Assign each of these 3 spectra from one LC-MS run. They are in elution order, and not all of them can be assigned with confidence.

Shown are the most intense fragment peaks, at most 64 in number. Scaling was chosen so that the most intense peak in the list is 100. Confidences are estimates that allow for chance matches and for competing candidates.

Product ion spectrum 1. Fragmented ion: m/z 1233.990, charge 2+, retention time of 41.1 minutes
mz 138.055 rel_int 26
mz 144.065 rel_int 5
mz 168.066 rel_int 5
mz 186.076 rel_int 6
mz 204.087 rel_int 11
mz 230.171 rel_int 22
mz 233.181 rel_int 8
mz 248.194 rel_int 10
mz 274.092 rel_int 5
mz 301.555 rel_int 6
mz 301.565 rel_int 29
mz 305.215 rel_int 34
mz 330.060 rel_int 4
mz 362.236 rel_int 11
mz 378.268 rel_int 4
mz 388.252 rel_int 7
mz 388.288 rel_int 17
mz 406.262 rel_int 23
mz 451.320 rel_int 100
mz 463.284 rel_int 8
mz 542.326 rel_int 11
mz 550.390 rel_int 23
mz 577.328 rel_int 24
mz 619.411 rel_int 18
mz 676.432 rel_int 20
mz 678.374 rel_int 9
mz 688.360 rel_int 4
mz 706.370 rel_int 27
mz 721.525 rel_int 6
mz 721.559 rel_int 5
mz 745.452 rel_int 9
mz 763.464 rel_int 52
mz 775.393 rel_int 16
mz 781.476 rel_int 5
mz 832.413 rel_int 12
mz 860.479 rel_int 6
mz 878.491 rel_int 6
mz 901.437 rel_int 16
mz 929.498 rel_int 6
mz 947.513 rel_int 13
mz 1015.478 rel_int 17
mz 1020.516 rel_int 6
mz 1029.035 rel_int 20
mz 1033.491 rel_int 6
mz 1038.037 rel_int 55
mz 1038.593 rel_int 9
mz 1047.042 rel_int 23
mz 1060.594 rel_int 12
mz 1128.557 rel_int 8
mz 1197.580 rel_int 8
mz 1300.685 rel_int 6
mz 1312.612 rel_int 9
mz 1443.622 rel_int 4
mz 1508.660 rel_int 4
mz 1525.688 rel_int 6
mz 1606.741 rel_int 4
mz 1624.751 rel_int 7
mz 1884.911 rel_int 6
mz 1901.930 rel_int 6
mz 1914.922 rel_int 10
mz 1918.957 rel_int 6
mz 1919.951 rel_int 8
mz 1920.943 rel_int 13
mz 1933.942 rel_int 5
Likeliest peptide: (+304.21)-TGNES(+79.97)GS(+79.97)NLS(+79.97)DSGS(+79.97)VK(+304.21)
Match probability: 95%
What each peak is:
mz 138.055 rel_int 26 id ?
mz 144.065 rel_int 5 id ?
mz 168.066 rel_int 5 id ?
mz 186.076 rel_int 6 id ?
mz 204.087 rel_int 11 id ?
mz 230.171 rel_int 22 id ?
mz 233.181 rel_int 8 id ?
mz 248.194 rel_int 10 id ?
mz 274.092 rel_int 5 id ?
mz 301.555 rel_int 6 id ?
mz 301.565 rel_int 29 id ?
mz 305.215 rel_int 34 id cleaved tag
mz 330.060 rel_int 4 id ?
mz 362.236 rel_int 11 id ?
mz 378.268 rel_int 4 id a1+
mz 388.252 rel_int 7 id ?
mz 388.288 rel_int 17 id ?
mz 406.262 rel_int 23 id b1+
mz 451.320 rel_int 100 id y1+
mz 463.284 rel_int 8 id b2+
mz 542.326 rel_int 11 id ?
mz 550.390 rel_int 23 id y2+
mz 577.328 rel_int 24 id b3+
mz 619.411 rel_int 18 id y3-H3PO4+
mz 676.432 rel_int 20 id y4-H3PO4+
mz 678.374 rel_int 9 id a4+
mz 688.360 rel_int 4 id b4-H2O+
mz 706.370 rel_int 27 id b4+
mz 721.525 rel_int 6 id ?
mz 721.559 rel_int 5 id ?
mz 745.452 rel_int 9 id ?
mz 763.464 rel_int 52 id y5-H3PO4+
mz 775.393 rel_int 16 id b5-H3PO4+
mz 781.476 rel_int 5 id ?
mz 832.413 rel_int 12 id b6-H3PO4+
mz 860.479 rel_int 6 id ?
mz 878.491 rel_int 6 id y6-H3PO4+
mz 901.437 rel_int 16 id ?
mz 929.498 rel_int 6 id ?
mz 947.513 rel_int 13 id ?
mz 1015.478 rel_int 17 id ?
mz 1020.516 rel_int 6 id ?
mz 1029.035 rel_int 20 id ?
mz 1033.491 rel_int 6 id ?
mz 1038.037 rel_int 55 id ?
mz 1038.593 rel_int 9 id ?
mz 1047.042 rel_int 23 id ?
mz 1060.594 rel_int 12 id ?
mz 1128.557 rel_int 8 id ?
mz 1197.580 rel_int 8 id ?
mz 1300.685 rel_int 6 id ?
mz 1312.612 rel_int 9 id ?
mz 1443.622 rel_int 4 id ?
mz 1508.660 rel_int 4 id ?
mz 1525.688 rel_int 6 id ?
mz 1606.741 rel_int 4 id ?
mz 1624.751 rel_int 7 id ?
mz 1884.911 rel_int 6 id ?
mz 1901.930 rel_int 6 id ?
mz 1914.922 rel_int 10 id ?
mz 1918.957 rel_int 6 id ?
mz 1919.951 rel_int 8 id ?
mz 1920.943 rel_int 13 id ?
mz 1933.942 rel_int 5 id ?

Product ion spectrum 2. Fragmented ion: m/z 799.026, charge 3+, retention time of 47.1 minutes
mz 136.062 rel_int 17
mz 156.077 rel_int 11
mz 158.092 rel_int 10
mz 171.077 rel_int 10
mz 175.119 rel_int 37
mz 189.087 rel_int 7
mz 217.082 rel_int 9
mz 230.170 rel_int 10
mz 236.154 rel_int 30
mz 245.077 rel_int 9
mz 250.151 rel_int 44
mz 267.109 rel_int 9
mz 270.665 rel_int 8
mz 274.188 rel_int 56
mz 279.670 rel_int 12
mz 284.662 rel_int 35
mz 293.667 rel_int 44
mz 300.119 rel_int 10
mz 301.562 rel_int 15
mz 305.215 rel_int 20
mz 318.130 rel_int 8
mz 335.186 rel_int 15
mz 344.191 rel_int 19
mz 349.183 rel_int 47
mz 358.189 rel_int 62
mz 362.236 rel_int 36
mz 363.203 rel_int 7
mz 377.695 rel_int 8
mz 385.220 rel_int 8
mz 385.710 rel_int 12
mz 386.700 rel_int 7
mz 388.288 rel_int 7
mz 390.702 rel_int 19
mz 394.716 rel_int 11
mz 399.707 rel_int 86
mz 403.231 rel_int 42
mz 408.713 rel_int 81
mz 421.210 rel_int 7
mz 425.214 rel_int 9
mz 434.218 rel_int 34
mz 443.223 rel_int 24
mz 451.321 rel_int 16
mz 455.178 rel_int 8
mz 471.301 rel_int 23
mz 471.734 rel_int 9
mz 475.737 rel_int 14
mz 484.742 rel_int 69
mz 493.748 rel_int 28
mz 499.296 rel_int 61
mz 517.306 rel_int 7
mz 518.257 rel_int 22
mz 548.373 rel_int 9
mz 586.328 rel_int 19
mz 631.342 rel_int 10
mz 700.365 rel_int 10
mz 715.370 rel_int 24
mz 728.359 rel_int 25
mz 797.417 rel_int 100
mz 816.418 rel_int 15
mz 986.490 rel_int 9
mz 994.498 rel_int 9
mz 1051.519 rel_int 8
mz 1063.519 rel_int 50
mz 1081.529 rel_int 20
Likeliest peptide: (+304.21)-GHSETS(+79.97)TLSSQPS(+79.97)IDEVR isolated at M+1
Match probability: 75%
Other contenders: (+304.21)-GHSETST(+79.97)LSSQPS(+79.97)IDEVR isolated at M+1 (prob. 10%); (+304.21)-GHSET(+79.97)STLSSQPS(+79.97)IDEVR isolated at M+1 (prob. 5%)
The fragments leave the site open.
What each peak is for the first candidate:
mz 136.062 rel_int 17 id ?
mz 156.077 rel_int 11 id ?
mz 158.092 rel_int 10 id y1-NH3+
mz 171.077 rel_int 10 id ?
mz 175.119 rel_int 37 id y1+
mz 189.087 rel_int 7 id SE-CO internal
mz 217.082 rel_int 9 id SE internal
mz 230.170 rel_int 10 id ?
mz 236.154 rel_int 30 id ?
mz 245.077 rel_int 9 id DE internal
mz 250.151 rel_int 44 id b2++
mz 267.109 rel_int 9 id ?
mz 270.665 rel_int 8 id ?
mz 274.188 rel_int 56 id y2+
mz 279.670 rel_int 12 id ?
mz 284.662 rel_int 35 id b3-H2O++
mz 293.667 rel_int 44 id b3++
mz 300.119 rel_int 10 id SET-H2O internal
mz 301.562 rel_int 15 id ?
mz 305.215 rel_int 20 id cleaved tag
mz 318.130 rel_int 8 id SET internal
mz 335.186 rel_int 15 id ?
mz 344.191 rel_int 19 id ?
mz 349.183 rel_int 47 id b4-H2O++
mz 358.189 rel_int 62 id b4++
mz 362.236 rel_int 36 id b1+
mz 363.203 rel_int 7 id ?
mz 377.695 rel_int 8 id ?
mz 385.220 rel_int 8 id y3-H2O+
mz 385.710 rel_int 12 id ?
mz 386.700 rel_int 7 id ?
mz 388.288 rel_int 7 id ?
mz 390.702 rel_int 19 id ?
mz 394.716 rel_int 11 id ?
mz 399.707 rel_int 86 id b5-H2O++
mz 403.231 rel_int 42 id y3+
mz 408.713 rel_int 81 id b5++
mz 421.210 rel_int 7 id ?
mz 425.214 rel_int 9 id ?
mz 434.218 rel_int 34 id ?
mz 443.223 rel_int 24 id b6-H3PO4++
mz 451.321 rel_int 16 id ?
mz 455.178 rel_int 8 id ?
mz 471.301 rel_int 23 id a2+
mz 471.734 rel_int 9 id ?
mz 475.737 rel_int 14 id ?
mz 484.742 rel_int 69 id ?
mz 493.748 rel_int 28 id b7-H3PO4++
mz 499.296 rel_int 61 id b2+
mz 517.306 rel_int 7 id ?
mz 518.257 rel_int 22 id y4+
mz 548.373 rel_int 9 id ?
mz 586.328 rel_int 19 id b3+
mz 631.342 rel_int 10 id y5+
mz 700.365 rel_int 10 id y6-H3PO4+
mz 715.370 rel_int 24 id b4+
mz 728.359 rel_int 25 id ?
mz 797.417 rel_int 100 id y7-H3PO4+
mz 816.418 rel_int 15 id b5+
mz 986.490 rel_int 9 id b7-H3PO4+
mz 994.498 rel_int 9 id ?
mz 1051.519 rel_int 8 id ?
mz 1063.519 rel_int 50 id ?
mz 1081.529 rel_int 20 id ?

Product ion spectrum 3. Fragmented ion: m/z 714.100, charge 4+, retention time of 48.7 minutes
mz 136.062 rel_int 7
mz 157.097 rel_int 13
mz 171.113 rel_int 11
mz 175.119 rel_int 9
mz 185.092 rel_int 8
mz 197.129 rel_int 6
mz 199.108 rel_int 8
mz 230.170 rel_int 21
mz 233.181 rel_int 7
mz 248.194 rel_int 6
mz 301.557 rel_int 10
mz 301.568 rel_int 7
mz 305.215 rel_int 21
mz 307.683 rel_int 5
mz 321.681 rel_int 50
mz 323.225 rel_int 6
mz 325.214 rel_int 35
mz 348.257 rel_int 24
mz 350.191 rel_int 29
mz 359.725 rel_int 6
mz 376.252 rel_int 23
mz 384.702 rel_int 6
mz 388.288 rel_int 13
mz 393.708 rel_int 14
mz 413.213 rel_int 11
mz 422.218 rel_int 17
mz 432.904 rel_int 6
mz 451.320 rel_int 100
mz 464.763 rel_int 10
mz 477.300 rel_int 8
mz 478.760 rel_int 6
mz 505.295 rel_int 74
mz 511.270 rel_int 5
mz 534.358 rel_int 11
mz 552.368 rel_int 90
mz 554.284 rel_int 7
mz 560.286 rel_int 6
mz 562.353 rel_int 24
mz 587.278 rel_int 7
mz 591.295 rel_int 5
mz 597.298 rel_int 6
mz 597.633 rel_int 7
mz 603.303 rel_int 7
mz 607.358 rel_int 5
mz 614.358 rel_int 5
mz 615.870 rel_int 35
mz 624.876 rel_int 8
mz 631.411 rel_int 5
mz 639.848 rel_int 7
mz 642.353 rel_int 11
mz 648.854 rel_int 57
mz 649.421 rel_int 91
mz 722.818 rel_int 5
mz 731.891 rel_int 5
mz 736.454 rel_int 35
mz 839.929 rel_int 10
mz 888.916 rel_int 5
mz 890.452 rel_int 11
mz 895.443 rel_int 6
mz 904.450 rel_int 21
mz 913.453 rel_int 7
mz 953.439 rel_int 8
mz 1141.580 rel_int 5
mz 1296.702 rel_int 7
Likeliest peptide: (+304.21)-AEHGSGLTRT(+79.97)PS(+79.97)SEEISPTK(+304.21) isolated at M+1
Match probability: 50%
Other contenders: (+304.21)-AEHGSGLTRT(+79.97)PSS(+79.97)EEISPTK(+304.21) isolated at M+1 (prob. 40%)
The fragments leave the site open.
What each peak is for the first candidate:
mz 136.062 rel_int 7 id ?
mz 157.097 rel_int 13 id SP-CO internal
mz 171.113 rel_int 11 id GL internal
mz 175.119 rel_int 9 id ?
mz 185.092 rel_int 8 id SP internal
mz 197.129 rel_int 6 id ?
mz 199.108 rel_int 8 id PT internal
mz 230.170 rel_int 21 id ?
mz 233.181 rel_int 7 id ?
mz 248.194 rel_int 6 id ?
mz 301.557 rel_int 10 id ?
mz 301.568 rel_int 7 id ?
mz 305.215 rel_int 21 id cleaved tag
mz 307.683 rel_int 5 id ?
mz 321.681 rel_int 50 id b3++
mz 323.225 rel_int 6 id ?
mz 325.214 rel_int 35 id y3++
mz 348.257 rel_int 24 id a1+
mz 350.191 rel_int 29 id b4++
mz 359.725 rel_int 6 id y4-H2O++
mz 376.252 rel_int 23 id b1+
mz 384.702 rel_int 6 id b5-H2O++
mz 388.288 rel_int 13 id ?
mz 393.708 rel_int 14 id b5++
mz 413.213 rel_int 11 id b6-H2O++
mz 422.218 rel_int 17 id b6++
mz 432.904 rel_int 6 id ?
mz 451.320 rel_int 100 id y1+
mz 464.763 rel_int 10 id ?
mz 477.300 rel_int 8 id a2+
mz 478.760 rel_int 6 id b7++
mz 505.295 rel_int 74 id b2+
mz 511.270 rel_int 5 id ?
mz 534.358 rel_int 11 id y2-H2O+
mz 552.368 rel_int 90 id y2+
mz 554.284 rel_int 7 id ?
mz 560.286 rel_int 6 id ?
mz 562.353 rel_int 24 id ?
mz 587.278 rel_int 7 id ?
mz 591.295 rel_int 5 id ?
mz 597.298 rel_int 6 id ?
mz 597.633 rel_int 7 id ?
mz 603.303 rel_int 7 id ?
mz 607.358 rel_int 5 id ?
mz 614.358 rel_int 5 id a3+
mz 615.870 rel_int 35 id ?
mz 624.876 rel_int 8 id ?
mz 631.411 rel_int 5 id y3-H2O+
mz 639.848 rel_int 7 id ?
mz 642.353 rel_int 11 id b3+
mz 648.854 rel_int 57 id b10-H3PO4++
mz 649.421 rel_int 91 id y3+
mz 722.818 rel_int 5 id ?
mz 731.891 rel_int 5 id ?
mz 736.454 rel_int 35 id y4+
mz 839.929 rel_int 10 id ?
mz 888.916 rel_int 5 id b14-H3PO4++
mz 890.452 rel_int 11 id ?
mz 895.443 rel_int 6 id ?
mz 904.450 rel_int 21 id ?
mz 913.453 rel_int 7 id ?
mz 953.439 rel_int 8 id b15-H3PO4++
mz 1141.580 rel_int 5 id ?
mz 1296.702 rel_int 7 id b10-H3PO4+

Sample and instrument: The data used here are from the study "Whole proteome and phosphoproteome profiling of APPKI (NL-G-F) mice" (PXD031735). Taxonomy: Mus musculus. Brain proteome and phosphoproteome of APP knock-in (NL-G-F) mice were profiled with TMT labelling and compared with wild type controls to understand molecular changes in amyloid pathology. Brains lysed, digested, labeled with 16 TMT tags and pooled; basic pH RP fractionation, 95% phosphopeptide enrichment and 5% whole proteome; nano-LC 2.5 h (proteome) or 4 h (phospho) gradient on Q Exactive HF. Sample conditions: material: brain. Proteins were digested with trypsin. Run on Q Exactive HF, fragmented with HCD.